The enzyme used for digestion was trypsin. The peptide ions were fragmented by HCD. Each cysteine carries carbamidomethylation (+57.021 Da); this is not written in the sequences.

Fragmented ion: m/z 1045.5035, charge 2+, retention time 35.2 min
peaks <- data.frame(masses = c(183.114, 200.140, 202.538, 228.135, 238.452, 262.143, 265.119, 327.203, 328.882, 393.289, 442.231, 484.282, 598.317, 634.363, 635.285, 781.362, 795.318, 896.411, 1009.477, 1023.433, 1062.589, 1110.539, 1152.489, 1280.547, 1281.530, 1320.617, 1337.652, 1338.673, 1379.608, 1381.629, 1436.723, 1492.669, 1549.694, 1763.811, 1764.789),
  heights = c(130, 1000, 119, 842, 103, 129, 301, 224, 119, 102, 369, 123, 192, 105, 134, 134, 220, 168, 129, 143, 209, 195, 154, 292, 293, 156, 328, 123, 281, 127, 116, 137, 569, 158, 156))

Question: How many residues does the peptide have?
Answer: 18 residues long.

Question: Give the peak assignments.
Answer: a2 200.140, b2 228.135, y2 262.143, b3 327.203, b4 442.231, b6 598.317, y5 635.285, y6 795.318, y8 1023.433, y10 1280.547, y11 1379.608, y12 1492.669, y13 1549.694, y15 1763.811

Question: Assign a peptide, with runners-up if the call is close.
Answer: NIVDVGLVEQDICCNVDK
Confidence: confident

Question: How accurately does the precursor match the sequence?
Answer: Using the theoretical m/z of 1045.4983, one obtains an error of +5.0 ppm.

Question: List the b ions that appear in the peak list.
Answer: b2, b3, b4 and b6.